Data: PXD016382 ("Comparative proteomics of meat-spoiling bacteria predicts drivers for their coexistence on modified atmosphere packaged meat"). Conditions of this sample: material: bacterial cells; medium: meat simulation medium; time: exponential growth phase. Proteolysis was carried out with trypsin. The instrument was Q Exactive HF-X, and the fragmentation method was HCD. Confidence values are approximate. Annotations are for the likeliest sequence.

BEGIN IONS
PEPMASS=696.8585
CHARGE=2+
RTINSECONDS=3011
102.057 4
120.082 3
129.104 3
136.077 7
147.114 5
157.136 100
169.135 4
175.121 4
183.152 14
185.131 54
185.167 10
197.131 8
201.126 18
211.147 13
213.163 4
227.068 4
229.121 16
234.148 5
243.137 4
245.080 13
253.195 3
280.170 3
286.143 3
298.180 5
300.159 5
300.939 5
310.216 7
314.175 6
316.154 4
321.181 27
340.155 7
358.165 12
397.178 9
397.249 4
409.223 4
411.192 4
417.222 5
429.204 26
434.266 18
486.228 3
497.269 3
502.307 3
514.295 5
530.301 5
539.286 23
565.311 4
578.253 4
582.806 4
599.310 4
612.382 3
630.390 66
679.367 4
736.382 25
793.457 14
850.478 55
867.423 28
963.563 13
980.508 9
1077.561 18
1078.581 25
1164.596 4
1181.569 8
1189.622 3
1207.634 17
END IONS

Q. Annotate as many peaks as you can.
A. 136.08 -> imm Y, 175.12 -> y1+, 201.13 -> a2+, 229.12 -> b2+, 280.17 -> int LSP-H2O, 298.18 -> int LSP, 316.15 -> b3+, 409.22 -> y3+, 539.29 -> y10++, 565.31 -> y5+, 582.81 -> y11++, 736.38 -> y7+, 867.42 -> y8+, 980.51 -> y9+, 1077.56 -> y10+, 1164.60 -> y11+

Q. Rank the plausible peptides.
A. DLSPLMGNGVAYR 99%

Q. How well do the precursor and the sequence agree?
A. Since the calculated m/z is 696.8506, the error works out to +11.3 ppm.

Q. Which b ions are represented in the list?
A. b2 and b3.

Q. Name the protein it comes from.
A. Adenine phosphoribosyltransferase (apt, A0ABM9V232, Leuconostoc gasicomitatum), residues 24 to 36.

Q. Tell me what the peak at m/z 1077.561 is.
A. Peak m/z 1077.561 -> y10+: the last 10 residues (PLMGNGVAYR), charge 1+.